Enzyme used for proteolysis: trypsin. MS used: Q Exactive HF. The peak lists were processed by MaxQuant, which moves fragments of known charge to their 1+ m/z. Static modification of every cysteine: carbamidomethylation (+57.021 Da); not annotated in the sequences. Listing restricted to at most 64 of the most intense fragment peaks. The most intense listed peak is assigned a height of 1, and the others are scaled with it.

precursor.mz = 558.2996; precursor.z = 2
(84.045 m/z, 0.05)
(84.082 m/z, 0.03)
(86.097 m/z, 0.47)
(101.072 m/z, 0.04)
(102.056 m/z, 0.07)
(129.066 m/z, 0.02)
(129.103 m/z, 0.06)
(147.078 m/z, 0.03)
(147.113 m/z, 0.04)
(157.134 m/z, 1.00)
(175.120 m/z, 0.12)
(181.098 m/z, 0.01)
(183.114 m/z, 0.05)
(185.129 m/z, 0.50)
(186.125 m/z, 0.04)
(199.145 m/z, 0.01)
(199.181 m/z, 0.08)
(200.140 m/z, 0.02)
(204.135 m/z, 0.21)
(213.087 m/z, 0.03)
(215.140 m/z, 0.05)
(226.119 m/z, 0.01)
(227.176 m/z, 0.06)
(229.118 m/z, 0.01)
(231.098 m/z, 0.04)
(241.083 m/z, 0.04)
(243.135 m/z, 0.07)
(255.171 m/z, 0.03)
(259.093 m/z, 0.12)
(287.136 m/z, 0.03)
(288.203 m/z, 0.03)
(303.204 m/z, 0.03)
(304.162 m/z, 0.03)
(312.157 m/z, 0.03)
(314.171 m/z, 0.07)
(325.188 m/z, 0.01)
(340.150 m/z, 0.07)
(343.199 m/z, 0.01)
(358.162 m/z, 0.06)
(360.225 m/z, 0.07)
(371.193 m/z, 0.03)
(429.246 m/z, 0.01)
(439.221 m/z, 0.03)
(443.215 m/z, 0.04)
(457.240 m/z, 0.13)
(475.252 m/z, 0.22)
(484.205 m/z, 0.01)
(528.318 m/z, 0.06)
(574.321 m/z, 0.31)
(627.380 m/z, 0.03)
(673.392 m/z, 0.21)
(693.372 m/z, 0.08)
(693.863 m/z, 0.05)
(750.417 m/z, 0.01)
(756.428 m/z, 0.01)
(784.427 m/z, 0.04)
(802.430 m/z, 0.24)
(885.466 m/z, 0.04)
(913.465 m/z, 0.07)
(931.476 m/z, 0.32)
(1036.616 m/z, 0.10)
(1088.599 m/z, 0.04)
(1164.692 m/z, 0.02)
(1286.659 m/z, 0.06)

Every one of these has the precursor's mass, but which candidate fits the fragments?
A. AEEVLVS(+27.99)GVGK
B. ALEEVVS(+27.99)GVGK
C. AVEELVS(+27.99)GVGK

Option B: ALEEVVS(+27.99)GVGK. b and y ions that find a matching peak: 6 for A, 12 for B and 6 for C.

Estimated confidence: fairly high
Peaks accounted for: 157.134 is a2; 185.129 is b2; 86.097 is Imm-L/I; 931.476 is y9; 574.321 is y6; 802.430 is y8; 475.252 is y5; 673.392 is y7; 204.135 is y2; 457.240 is y5-H2O; 259.093 is EE internal; 314.171 is b3; 913.465 is y9-H2O; 340.150 is EEV-H2O internal; 243.135 is LE internal; 360.225 is y4; 102.056 is Imm-E; 358.162 is EEV internal; 129.103 is y1-H2O; 215.140 is LE-CO internal; 84.045 is Imm-E-H2O; 241.083 is EE-H2O internal; 784.427 is y8-H2O; 443.215 is b4; 231.098 is EE-CO internal; 147.113 is y1; 186.125 is y2-H2O; 84.082 is Imm-K-NH3; 303.204 is y3; 371.193 is VVS(+27.99)G internal; 199.145 is VV internal; 229.118 is EV internal; 343.199 is y4-NH3